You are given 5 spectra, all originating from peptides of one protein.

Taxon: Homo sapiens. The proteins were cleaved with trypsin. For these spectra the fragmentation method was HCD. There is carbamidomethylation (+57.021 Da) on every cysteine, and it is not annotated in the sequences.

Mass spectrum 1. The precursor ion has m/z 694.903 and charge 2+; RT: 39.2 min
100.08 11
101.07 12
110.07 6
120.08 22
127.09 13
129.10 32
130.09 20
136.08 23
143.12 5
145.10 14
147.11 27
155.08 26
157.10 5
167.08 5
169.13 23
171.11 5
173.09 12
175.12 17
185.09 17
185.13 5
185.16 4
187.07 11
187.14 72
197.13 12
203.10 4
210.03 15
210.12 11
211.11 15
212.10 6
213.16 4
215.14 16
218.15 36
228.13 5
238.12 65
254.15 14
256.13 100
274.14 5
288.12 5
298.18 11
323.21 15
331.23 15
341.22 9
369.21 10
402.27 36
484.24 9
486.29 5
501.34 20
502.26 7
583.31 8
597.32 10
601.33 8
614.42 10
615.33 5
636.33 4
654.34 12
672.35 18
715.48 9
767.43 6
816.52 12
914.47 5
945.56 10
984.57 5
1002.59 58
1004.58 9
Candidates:
#1 ATTIGQ[Deamidated]TTLVAIAK [confident, 99%]
Assigned peaks: y1-H2O = 129.10, y1-NH3 = 130.09, int IG-CO = 143.12, a2 = 145.10, y1 = 147.11, b2-H2O = 155.08, int IG = 171.11, b2 = 173.09, int TT-H2O = 185.09, int AI = 185.13, int LV-CO = 185.16, int GQ[Deamidated] = 187.07, int TI-CO = 187.14, int TI-H2O = 197.13, int TT = 203.10, int LV = 213.16, int TI = 215.14, y2 = 218.15, b3-H2O = 256.13, b3 = 274.14, int GQ[Deamidated]T = 288.12, y3 = 331.23, b4-H2O = 369.21, y4 = 402.27, y5 = 501.34, y6 = 614.42, y7 = 715.48, y8 = 816.52, y9 = 945.56, y10-H2O = 984.57, y10 = 1002.59

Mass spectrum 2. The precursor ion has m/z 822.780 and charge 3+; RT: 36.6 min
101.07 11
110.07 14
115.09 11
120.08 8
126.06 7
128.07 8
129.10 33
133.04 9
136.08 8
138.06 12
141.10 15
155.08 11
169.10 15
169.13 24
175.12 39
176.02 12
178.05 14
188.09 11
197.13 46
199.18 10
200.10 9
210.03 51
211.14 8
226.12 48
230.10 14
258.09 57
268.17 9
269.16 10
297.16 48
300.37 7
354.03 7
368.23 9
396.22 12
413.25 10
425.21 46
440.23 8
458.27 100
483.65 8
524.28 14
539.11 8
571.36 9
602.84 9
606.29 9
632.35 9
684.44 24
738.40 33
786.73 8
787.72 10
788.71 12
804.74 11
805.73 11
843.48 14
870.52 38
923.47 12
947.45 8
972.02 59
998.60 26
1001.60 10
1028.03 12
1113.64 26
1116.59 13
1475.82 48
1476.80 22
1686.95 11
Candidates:
#1 VPAGAQPCPLPQHN[Deamidated]KWLIPVSR [fairly confident, 85%]
#2 something unlisted [doubtful, 15%]
Assigned peaks: Q immonium = 101.07, H immonium = 110.07, C(cam) immonium = 133.04, int PA-CO = 141.10, int PA = 169.10, a2 = 169.13, y1 = 175.12, b2 = 197.13, int AQ = 200.10, int PL = 211.14, int QP = 226.12, int PC-CO = 230.10, int PC = 258.09, b3 = 268.17, int AQP = 297.16, a5 = 368.23, b5 = 396.22, int PAGAQ = 425.21, y4 = 458.27, b6 = 524.28, y5 = 571.36, y6 = 684.44, y12++ = 738.40, y14++ = 843.48, y7 = 870.52, y16++ = 972.02, y8 = 998.60, y9 = 1113.64, y12 = 1475.82

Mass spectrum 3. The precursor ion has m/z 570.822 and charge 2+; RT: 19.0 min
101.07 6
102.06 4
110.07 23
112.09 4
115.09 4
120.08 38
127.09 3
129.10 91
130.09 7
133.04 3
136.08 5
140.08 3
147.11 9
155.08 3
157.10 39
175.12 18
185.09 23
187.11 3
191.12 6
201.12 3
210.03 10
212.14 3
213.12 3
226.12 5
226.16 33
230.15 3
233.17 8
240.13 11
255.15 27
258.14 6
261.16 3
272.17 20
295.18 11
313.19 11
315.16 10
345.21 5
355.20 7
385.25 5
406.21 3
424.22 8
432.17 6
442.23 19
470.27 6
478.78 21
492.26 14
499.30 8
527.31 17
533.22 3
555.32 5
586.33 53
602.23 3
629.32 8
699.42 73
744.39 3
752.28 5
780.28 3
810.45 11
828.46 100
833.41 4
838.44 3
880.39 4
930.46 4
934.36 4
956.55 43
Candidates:
#1 SPKEISNLPR [confident, 99%]
Assigned peaks: E immonium = 102.06, R-NH3 immonium = 112.09, a2 = 157.10, y1 = 175.12, b2 = 185.09, int IS = 201.12, int PK = 226.16, int KE-CO = 230.15, int KE-H2O = 240.13, y2-NH3 = 255.15, int KE = 258.14, y2 = 272.17, b3-H2O = 295.18, b3 = 313.19, int PKE = 355.20, y3 = 385.25, b4-H2O = 424.22, b4 = 442.23, y8-NH3++ = 470.27, y8++ = 478.78, y4 = 499.30, y9++ = 527.31, y5 = 586.33, y6 = 699.42, y7-H2O = 810.45, y7 = 828.46, y8 = 956.55

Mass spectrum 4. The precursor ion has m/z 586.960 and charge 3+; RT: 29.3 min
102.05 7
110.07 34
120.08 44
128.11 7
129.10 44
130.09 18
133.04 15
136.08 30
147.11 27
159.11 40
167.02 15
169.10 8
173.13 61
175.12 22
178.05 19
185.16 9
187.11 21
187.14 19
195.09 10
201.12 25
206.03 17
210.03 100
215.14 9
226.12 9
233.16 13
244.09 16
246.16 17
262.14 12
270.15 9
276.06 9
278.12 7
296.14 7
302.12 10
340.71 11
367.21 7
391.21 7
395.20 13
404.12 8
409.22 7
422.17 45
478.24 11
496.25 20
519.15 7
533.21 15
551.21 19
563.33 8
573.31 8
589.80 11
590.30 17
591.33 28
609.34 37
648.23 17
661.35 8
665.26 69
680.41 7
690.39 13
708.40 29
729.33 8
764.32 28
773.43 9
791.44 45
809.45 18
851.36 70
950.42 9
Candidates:
#1 SLGHTLVTVSVNECDK [confident, 99%]
Assigned peaks: E immonium = 102.05, H immonium = 110.07, y1-H2O = 129.10, y1-NH3 = 130.09, C(cam) immonium = 133.04, y1 = 147.11, int VS-CO = 159.11, int VS-H2O = 169.10, a2 = 173.13, int VS = 187.11, int TL-CO = 187.14, int GH = 195.09, b2 = 201.12, int TL = 215.14, int NE = 244.09, y2 = 262.14, int CD = 276.06, int GHT-H2O = 278.12, int GHT = 296.14, a4 = 367.21, b4 = 395.20, int NEC = 404.12, int LGHT = 409.22, y3 = 422.17, b5-H2O = 478.24, b5 = 496.25, int NECD = 519.15, y4-H2O = 533.21, y4 = 551.21, b6-H2O = 591.33, b6 = 609.34, y5-NH3 = 648.23, y5 = 665.26, a7 = 680.41, b7-H2O = 690.39, b7 = 708.40, y6 = 764.32, b8-H2O = 791.44, b8 = 809.45, y7 = 851.36, y8 = 950.42

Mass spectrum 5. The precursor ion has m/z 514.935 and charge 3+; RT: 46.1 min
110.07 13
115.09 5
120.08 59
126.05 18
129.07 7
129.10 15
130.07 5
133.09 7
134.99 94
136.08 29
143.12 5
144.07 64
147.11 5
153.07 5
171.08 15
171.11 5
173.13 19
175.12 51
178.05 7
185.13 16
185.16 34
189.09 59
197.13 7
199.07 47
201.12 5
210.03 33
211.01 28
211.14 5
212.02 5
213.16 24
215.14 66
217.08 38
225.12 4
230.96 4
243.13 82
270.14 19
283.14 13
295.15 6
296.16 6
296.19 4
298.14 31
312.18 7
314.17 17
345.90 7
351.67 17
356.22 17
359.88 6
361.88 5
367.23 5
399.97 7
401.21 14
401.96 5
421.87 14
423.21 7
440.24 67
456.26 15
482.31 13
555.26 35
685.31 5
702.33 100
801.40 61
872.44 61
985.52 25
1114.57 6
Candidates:
#1 DTVLELAVFDQHR [confident, 99%]
Assigned peaks: H immonium = 110.07, F immonium = 120.08, int AV-CO = 143.12, int AV = 171.11, int TV-CO = 173.13, y1 = 175.12, int LA = 185.13, int VL-CO = 185.16, a2 = 189.09, b2-H2O = 199.07, int TV = 201.12, int VL = 213.16, int LE-CO = 215.14, b2 = 217.08, int LE-H2O = 225.12, int LE = 243.13, y2-NH3 = 295.15, int ELA-H2O = 296.16, b3-H2O = 298.14, y2 = 312.18, int ELA = 314.17, y5++ = 351.67, int LEL = 356.22, y6++ = 401.21, y3-NH3 = 423.21, y3 = 440.24, y4 = 555.26, y5-NH3 = 685.31, y5 = 702.33, y6 = 801.40, y7 = 872.44, y8 = 985.52, y9 = 1114.57

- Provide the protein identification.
  Nuclear pore membrane glycoprotein 210-like (NUP210L, Q5VU65).